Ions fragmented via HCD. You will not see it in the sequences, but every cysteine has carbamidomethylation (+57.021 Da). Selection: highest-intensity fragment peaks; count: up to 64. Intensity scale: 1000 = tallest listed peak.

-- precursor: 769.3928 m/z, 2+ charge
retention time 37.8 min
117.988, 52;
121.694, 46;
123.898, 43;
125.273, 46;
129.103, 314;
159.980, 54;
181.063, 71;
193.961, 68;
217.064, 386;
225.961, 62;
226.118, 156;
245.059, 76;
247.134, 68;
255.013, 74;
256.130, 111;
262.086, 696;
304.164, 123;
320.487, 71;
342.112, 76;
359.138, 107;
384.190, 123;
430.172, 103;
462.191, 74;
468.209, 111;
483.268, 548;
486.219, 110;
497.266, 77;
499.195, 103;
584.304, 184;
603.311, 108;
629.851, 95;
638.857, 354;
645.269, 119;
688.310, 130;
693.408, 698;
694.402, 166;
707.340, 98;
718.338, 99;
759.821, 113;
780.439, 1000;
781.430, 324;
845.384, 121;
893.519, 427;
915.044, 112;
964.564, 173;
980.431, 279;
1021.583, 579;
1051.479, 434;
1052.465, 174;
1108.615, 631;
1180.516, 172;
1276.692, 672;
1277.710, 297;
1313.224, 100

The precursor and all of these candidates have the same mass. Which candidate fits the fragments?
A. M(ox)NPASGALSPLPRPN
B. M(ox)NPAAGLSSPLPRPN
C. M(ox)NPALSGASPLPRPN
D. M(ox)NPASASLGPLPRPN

A, sequence M(ox)NPASGALSPLPRPN. b and y ions matched to peaks: 14 for A, 10 for B, 10 for C and 10 for D.

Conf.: 99%
Peak assignments:
| m/z | ion |
|---|---|
| 483.268 | y4+ |
| 693.408 | y6+ +PL |
| 780.439 | y7+ +S |
| 893.519 | y8+ +L |
| 964.564 | y9+ +A |
| 1021.583 | y10+ +G |
| 1108.615 | y11+ +S |
| 1276.692 | y13+ +PA |
| 638.857 | y13++ |
| 262.086 | b2+ +M(ox)N |
| 359.138 | b3+ +P |
| 430.172 | b4+ +A |
| 645.269 | b7+ +SGA |
| 845.384 | b9+ +LS |
| 629.851 | y13-H2O++ |
| 245.059 | b2-NH3+ |
| 342.112 | b3-NH3+ |
| 499.195 | b5-H2O+ |
| 256.130 | int PAS |
| 384.190 | int PASGA |